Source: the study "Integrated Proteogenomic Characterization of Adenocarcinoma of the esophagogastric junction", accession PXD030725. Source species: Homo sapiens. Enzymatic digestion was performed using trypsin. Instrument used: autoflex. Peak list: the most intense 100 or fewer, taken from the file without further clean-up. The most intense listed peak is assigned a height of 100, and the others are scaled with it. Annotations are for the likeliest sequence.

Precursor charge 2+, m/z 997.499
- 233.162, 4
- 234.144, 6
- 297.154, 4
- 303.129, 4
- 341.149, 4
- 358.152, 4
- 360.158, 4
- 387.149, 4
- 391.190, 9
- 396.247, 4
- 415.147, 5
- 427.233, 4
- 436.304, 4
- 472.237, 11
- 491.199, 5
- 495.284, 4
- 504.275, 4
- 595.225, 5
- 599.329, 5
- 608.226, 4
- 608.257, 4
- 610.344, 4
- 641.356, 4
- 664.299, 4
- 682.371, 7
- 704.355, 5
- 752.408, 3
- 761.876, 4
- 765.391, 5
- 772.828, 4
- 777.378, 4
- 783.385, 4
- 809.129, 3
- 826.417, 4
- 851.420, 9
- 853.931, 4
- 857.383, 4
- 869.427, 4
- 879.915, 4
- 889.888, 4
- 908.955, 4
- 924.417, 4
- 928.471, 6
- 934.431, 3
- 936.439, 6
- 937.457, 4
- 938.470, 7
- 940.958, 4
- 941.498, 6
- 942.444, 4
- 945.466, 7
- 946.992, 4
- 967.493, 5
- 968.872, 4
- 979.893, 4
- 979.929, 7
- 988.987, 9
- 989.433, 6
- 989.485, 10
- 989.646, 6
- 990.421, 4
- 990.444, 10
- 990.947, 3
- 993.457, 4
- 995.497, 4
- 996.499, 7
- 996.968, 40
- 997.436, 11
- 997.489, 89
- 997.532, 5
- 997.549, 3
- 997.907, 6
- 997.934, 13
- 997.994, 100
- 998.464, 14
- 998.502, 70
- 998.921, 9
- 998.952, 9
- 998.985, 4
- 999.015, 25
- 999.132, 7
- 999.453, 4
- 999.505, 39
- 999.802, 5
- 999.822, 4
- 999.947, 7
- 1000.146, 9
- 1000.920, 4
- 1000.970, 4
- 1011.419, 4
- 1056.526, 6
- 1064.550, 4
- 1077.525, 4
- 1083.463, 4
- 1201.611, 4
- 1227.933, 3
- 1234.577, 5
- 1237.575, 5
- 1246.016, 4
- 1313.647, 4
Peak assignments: y3 (391.190), y4 (504.275), y6 (704.355), y7 (851.420), y8 (938.470), y13++ (761.876), y17++ (940.958), b5 (472.237), b9 (928.471), b10 (1056.526), b8-NH3 (783.385), prec-NH3++ (988.987), prec++ (997.489), prec-NH3++ M+1 (989.485)
Candidate sequences:
  LSGVDINTQQSFEALSER (firm, 99%)
PTMs: none; Elemental formula: C84H136N24O32; Share of listed intensity explained: 21%; Cleavages seen: 8 of 17; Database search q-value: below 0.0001; Protein: 26S proteasome non-ATPase regulatory subunit 14 (PSMD14, O00487); Position in protein: 122-139; Taxon: Homo sapiens; Termini: one end was not made by the enzyme